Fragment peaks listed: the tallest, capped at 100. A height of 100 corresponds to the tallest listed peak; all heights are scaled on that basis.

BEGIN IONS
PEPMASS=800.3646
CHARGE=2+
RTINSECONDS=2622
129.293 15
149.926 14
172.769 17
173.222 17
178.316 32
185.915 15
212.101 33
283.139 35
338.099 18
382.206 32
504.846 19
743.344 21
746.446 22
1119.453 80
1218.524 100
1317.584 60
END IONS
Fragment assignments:
1119.453 y8
1218.524 y9
1317.584 y10
743.344 y12(2+)
212.101 b2
283.139 b3
382.206 b4
Peptide: NPAVVC[+125.0477]EQQEAMR
Chance of being right: 0.90
Elemental formula: C65H106N20O23S2; Precursor error: -2.2 ppm; Cleavages seen: 5 of 12; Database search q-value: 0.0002; From protein: DNA-directed RNA polymerase subunit (FGENESH: predicted gene_5.196, A0A0K3CE40); Position in protein: 198-210; Species: Rhodotorula toruloides; Observed mass: 1598.715 Da; Order not shown by the fragments: C6-R13

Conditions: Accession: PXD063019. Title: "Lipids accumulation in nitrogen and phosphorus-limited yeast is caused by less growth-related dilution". The study covers Yarrowia lipolytica and Rhodotorula toruloides. Experimental condition: strain: IFO0880; material: cells; method: label-free data-dependent acquisition, Orbitrap Fusion Lumos. Cleaved with trypsin. Fragmentation | HCD.